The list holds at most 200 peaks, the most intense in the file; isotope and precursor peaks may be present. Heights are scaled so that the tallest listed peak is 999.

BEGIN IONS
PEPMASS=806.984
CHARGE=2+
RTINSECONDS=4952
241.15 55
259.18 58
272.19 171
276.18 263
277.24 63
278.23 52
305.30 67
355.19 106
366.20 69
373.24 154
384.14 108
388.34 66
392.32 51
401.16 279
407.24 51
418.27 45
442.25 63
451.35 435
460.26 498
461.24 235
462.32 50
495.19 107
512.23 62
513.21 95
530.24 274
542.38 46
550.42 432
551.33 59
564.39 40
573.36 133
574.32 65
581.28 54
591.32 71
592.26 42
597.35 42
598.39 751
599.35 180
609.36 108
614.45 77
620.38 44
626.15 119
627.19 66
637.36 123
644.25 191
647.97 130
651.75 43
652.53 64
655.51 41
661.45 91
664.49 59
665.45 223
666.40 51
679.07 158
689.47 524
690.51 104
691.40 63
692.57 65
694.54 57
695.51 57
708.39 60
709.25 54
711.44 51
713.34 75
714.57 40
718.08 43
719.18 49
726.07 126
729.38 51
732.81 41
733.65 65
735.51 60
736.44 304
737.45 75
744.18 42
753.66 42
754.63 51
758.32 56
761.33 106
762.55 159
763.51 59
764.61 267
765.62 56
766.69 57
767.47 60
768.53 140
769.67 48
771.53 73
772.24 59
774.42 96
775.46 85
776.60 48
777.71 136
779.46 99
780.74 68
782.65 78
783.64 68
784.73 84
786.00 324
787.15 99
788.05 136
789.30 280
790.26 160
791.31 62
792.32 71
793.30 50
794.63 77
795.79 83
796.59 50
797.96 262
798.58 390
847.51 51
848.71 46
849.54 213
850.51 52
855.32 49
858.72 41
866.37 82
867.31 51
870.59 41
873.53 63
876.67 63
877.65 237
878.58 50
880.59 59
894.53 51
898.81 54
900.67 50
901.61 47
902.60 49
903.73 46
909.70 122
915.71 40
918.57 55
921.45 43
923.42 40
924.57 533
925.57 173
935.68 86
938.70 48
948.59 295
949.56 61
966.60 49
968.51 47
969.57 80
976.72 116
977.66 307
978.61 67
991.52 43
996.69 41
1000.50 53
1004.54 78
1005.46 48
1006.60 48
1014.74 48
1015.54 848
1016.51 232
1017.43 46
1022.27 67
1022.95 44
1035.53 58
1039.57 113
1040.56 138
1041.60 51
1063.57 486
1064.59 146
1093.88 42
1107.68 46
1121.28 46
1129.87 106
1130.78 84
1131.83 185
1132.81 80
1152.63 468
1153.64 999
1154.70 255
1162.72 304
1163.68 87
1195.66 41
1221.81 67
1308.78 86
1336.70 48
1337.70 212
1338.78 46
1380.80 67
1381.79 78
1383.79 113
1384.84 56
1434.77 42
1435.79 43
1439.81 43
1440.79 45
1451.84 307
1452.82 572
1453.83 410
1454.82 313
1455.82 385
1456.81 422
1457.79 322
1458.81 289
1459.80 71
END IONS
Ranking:
#1 (+304.21)-SNMVIVDVK(+304.21) (firm)
Modifications: a TMTpro tag on the N-terminus and a TMTpro tag on K9 | Calculated monoisotopic mass: 1611.9515 Da | Explained intensity: 18% | Cleavages seen: 8 of 8 | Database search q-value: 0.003 | Specificity: one end was not made by the enzyme | Residues the ladder does not order: none
Annotated peaks:
b1	392.32
y1	451.35
y2	550.42
y2 iso1	551.33
a3	609.36
b3-NH3	620.38
b3	637.36
y3	665.45
y3 iso1	666.40
b4	736.44
b4 iso1	737.45
y4	764.61
y4 iso1	765.62
prec-H2O^2+	797.96
b5	849.54
b5 iso1	850.51
y5	877.65
y5 iso1	878.58
b6	948.59
b6 iso1	949.56
y6	976.72
b7	1063.57
b7 iso1	1064.59
y7	1107.68
b8	1162.72
b8 iso1	1163.68
y8	1221.81

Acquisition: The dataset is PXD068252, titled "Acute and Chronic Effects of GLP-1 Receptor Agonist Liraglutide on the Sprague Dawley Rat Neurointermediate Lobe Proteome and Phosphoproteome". Taxonomy: Rattus norvegicus. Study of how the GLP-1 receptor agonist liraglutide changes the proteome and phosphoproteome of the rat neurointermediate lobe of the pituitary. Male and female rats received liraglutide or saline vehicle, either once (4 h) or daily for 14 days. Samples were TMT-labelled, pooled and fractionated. Experimental condition: material: neurointermediate lobe of pituitary; strain: Sprague Dawley; fraction: 12. Peptides were generated by digestion with trypsin. Measured on Orbitrap Fusion Lumos (CID). Expect fragment mass errors of up to 0.5 m/z.